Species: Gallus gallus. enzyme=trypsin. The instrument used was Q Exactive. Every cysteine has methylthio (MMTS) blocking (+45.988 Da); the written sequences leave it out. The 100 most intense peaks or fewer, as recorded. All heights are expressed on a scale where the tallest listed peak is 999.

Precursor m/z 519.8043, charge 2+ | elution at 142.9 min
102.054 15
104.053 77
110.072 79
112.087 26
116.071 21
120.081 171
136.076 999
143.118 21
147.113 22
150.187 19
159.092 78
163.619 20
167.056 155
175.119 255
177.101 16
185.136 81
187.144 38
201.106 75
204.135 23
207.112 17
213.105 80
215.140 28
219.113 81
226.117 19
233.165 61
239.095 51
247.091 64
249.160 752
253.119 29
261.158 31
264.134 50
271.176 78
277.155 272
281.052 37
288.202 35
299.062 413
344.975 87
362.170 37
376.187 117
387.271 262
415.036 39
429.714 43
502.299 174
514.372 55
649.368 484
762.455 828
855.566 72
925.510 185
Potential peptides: {"LYLFDVLR": "99%"}
Molecular formula: C51H79N11O12; Theoretical neutral mass: 1037.5910 Da; Explained intensity: 71%; Bond coverage: 7 of 7; Protein match: Asparagine synthetase [glutamine-hydrolyzing] (ASNS, Q5ZJU3); Position in protein: 397-404; Taxon: Gallus gallus
Marked peaks: 112.087 (imm(R-NH3)); 120.081 (imm(F)); 136.076 (imm(Y)); 175.119 (y1); 233.165 (int(LF-CO)); 249.160 (a2); 261.158 (int(LF)); 271.176 (y2-NH3); 277.155 (b2); 288.202 (y2); 362.170 (int(FDV)); 376.187 (int(LFD)); 387.271 (y3); 502.299 (y4); 649.368 (y5); 762.455 (y6); 925.510 (y7)